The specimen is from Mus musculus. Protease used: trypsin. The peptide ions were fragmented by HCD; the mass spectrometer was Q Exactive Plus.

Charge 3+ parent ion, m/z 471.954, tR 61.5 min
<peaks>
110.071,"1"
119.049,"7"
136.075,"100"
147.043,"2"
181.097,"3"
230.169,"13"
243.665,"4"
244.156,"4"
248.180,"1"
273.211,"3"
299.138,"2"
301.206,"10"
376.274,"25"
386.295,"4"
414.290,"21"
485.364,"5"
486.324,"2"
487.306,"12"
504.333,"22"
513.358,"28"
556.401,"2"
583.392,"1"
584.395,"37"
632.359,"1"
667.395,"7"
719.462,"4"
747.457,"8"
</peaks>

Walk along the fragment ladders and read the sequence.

The precursor appears at m/z 471.954 with charge 3+; its neutral mass is 1412.840 Da.

y ladder as read from the C-terminus, with water plus a proton (19.018) as the base:
y1 376.274: +357.256 = K(+229.16)
y2 504.333: +128.059 = Q
y3 667.395: +163.062 = Y
From the last y ion up to MH+: 746.45 = maybe C(+57.02) + K(+229.16), after taking off the terminal +229.16; order not shown

Here is the b series, read from the N-terminus and starting from a proton (1.007):
b1 301.206: +300.199 = A with the terminal +229.16
b2 414.290: +113.084 = L/I
b3 513.358: +99.068 = V
b4 584.395: +71.037 = A
b5 747.457: +163.062 = Y
Interval from the last b ion to the full peptide (MH+ less H2O): 648.38 = residues not identified by this step

(+229.16)-ALVAYYQK(+229.16) is the matched peptide, and its calculated mass is 1412.843 Da. The steps do not tell L from I, so the letters chosen there are not shown by the ladders.

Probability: 99%
Peak annotations:
136.075  imm Y
230.169  intact tag
244.156  y2-NH3++
273.211  a1
301.206  b1
376.274  y1
386.295  a2
414.290  b2
485.364  a3
486.324  y2-H2O
487.306  y2-NH3
504.333  y2
513.358  b3
556.401  a4
584.395  b4
667.395  y3
719.462  a5
747.457  b5